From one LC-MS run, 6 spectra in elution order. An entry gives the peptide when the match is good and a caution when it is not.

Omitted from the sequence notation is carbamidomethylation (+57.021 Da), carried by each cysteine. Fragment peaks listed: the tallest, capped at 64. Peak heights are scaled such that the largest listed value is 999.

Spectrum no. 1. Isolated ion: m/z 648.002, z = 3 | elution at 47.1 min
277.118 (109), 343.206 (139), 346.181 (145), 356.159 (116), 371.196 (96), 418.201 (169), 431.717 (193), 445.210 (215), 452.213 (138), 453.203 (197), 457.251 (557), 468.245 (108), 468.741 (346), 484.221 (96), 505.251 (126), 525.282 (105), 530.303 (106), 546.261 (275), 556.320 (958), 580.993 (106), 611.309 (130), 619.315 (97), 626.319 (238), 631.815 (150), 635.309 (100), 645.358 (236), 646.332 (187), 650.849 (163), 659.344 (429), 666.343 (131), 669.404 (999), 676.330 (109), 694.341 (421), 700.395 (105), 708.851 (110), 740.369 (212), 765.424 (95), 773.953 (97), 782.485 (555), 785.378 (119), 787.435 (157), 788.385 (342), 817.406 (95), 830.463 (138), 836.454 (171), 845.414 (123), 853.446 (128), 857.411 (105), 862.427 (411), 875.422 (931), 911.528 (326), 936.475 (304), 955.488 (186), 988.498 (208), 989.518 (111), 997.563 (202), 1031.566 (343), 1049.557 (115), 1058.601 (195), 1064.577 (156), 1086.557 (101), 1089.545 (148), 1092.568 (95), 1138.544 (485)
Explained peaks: -
What it could be: unknown

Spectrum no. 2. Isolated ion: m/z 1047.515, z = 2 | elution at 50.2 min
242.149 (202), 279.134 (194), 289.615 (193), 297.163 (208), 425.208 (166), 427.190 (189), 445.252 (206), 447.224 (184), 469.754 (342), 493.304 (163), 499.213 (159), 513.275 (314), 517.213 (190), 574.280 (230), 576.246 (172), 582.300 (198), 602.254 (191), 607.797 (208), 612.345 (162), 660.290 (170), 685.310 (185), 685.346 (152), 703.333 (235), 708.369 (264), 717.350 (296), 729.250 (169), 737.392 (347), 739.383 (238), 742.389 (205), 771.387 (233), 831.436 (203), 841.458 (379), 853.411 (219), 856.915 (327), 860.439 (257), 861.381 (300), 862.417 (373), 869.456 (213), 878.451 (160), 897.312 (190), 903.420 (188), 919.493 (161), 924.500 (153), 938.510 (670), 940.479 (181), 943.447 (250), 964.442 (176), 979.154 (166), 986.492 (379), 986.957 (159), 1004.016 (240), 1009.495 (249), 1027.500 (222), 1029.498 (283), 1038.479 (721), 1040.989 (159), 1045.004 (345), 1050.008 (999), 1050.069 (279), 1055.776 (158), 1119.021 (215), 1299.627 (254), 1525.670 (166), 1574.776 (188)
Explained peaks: -
What it could be: unassigned

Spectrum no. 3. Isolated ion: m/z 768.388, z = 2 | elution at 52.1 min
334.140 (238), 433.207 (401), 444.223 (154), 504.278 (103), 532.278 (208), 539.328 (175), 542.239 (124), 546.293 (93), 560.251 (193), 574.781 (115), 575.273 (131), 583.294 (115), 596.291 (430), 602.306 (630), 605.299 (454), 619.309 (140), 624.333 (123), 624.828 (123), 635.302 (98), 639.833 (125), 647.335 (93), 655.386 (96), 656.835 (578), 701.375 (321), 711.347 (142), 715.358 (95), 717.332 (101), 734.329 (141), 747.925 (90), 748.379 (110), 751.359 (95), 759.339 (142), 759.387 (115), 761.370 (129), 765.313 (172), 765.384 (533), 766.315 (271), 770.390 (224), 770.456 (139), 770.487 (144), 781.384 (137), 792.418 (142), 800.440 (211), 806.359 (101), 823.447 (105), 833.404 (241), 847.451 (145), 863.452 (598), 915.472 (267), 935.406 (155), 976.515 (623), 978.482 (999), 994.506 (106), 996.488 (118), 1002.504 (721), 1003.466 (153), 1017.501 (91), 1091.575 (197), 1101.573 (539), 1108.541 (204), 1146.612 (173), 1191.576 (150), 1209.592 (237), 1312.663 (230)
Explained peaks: [(792.42, "y8"), (863.45, "y9"), (976.52, "y10"), (560.25, "b6"), (575.27, "y6-17"), (542.24, "b6-18"), (759.39, "p-18^2+")]
What it could be:
1. SAACGLLASLAEASSK (prob. 50%)

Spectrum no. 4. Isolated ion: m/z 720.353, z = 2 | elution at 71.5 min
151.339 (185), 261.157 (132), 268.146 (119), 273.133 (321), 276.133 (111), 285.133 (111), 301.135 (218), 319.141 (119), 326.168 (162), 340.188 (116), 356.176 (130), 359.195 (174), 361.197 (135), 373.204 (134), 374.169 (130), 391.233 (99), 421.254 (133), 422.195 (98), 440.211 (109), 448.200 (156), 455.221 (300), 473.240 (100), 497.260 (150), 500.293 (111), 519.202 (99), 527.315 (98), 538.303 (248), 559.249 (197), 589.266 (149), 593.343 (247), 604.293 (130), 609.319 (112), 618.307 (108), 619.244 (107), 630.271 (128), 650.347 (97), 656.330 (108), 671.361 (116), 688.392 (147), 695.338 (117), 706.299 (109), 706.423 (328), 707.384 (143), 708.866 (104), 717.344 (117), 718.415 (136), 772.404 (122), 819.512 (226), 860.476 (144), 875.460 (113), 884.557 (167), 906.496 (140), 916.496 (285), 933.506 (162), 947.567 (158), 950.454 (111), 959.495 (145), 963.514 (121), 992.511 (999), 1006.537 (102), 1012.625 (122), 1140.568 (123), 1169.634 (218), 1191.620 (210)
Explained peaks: -
What it could be: not identified

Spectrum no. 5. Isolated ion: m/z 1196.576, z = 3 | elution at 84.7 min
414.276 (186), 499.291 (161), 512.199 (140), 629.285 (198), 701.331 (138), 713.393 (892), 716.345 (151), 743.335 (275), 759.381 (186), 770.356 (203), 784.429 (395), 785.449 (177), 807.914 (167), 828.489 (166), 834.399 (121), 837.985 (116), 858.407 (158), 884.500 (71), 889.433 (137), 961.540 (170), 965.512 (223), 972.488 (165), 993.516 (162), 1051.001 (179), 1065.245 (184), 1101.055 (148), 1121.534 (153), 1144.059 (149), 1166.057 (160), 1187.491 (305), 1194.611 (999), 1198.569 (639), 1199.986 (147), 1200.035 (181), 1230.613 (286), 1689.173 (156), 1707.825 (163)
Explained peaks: [(713.39, "y6"), (784.43, "y7"), (1230.61, "y11"), (993.52, "y19^2+")]
What it could be:
1. DVAGQNCTEGADATVLWAGALSGISMEVAPLQEAR (prob. 60%)

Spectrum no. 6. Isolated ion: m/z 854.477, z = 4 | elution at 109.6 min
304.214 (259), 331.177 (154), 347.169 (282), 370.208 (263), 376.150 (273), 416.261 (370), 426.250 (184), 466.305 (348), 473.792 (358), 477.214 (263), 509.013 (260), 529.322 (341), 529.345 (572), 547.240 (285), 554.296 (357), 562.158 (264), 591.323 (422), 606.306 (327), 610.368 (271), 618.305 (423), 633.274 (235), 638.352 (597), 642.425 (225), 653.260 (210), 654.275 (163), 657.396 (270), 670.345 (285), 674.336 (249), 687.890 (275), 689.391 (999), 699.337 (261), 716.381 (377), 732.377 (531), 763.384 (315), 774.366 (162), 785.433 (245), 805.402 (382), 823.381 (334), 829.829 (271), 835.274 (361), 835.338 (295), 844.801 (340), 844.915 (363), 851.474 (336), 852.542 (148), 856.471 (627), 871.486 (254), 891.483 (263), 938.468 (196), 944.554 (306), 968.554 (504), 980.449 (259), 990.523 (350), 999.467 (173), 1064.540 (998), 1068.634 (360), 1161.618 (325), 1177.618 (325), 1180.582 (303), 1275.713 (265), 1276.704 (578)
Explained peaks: -
What it could be: no peptide assigned

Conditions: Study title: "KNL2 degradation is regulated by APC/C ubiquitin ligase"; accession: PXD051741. Species: Arabidopsis thaliana. Experimental condition: extract: IgG bead affinity purification, in-gel tryptic digest. Digest: trypsin. Tandem mass spectra were obtained on maXis.